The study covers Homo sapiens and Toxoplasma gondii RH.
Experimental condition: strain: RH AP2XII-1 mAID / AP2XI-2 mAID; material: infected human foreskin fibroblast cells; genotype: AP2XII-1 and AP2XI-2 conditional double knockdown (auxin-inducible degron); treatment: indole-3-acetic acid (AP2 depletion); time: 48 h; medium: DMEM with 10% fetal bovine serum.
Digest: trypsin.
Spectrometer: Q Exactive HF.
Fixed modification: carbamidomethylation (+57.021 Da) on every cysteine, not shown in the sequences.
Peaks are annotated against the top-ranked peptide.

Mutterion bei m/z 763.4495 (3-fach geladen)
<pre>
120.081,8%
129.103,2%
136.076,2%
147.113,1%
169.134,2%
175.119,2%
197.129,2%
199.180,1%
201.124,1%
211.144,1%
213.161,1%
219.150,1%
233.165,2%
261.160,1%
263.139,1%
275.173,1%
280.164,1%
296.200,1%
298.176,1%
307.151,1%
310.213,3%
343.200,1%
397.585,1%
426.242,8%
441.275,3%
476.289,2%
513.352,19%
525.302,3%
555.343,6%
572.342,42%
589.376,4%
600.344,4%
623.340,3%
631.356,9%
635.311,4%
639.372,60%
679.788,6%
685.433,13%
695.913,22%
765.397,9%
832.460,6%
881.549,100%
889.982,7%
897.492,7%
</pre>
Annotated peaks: 147.113 [y(1)], 275.173 [y(2)], 572.342 [y(5)], 685.433 [y(6)], 881.549 [y(8)], 441.275 [y(8)^2], 213.161 [b(2)], 129.103 [y(1)-H2O], 296.200 [b(3)-H2O], 169.134 [internal-VP-CO], 197.129 [internal-VP], 201.124 [internal-VT], 211.144 [internal-LP], 280.164 [internal-LPS-H2O], 298.176 [internal-LPS], 310.213 [internal-PVL], 343.200 [internal-TGAI], 120.081 [imm. F]
Putative IDs:
#1 LVTGAITTTGFVFVPVLPSIQK | 90%
Modified residues: none; Chemical formula: C109H178N24O29; Monoisotopic mass: 2287.3192 Da; Precursor error: +3.3 ppm; Matched intensity: 49%; Cleavages seen: 6 of 21; Source protein: SAG-related sequence SRS44 (BN1205_081610, B9QEX1); Position in protein: 1842-1863; Species: Toxoplasma gondii; Neutral mass: 2287.327 Da